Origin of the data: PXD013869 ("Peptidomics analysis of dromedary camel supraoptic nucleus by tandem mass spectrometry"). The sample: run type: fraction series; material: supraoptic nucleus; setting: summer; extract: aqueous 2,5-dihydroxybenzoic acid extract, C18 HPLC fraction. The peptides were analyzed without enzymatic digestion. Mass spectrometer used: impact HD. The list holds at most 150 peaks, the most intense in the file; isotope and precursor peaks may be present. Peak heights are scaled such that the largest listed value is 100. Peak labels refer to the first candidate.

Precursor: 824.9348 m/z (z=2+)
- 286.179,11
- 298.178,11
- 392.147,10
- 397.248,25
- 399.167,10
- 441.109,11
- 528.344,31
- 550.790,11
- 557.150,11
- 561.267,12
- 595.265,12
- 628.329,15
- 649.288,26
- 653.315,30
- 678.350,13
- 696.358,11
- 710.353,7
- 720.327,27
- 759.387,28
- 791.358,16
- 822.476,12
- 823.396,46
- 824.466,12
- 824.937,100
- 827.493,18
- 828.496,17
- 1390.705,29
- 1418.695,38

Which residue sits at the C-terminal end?
Leucine or isoleucine, symbol L/I.

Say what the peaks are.
824.94: prec++, 1418.70: b13, 528.34: y5, 653.32: b12++, 1390.71: a13, 759.39: b14++, 720.33: b6, 649.29: b5, 397.25: PSIV internal, 791.36: b7, 561.27: b10++, 298.18: PSI internal, 392.15: b3

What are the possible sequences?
{"DEFKEAAKSDPSIVL": "high"}

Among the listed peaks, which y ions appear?
y5.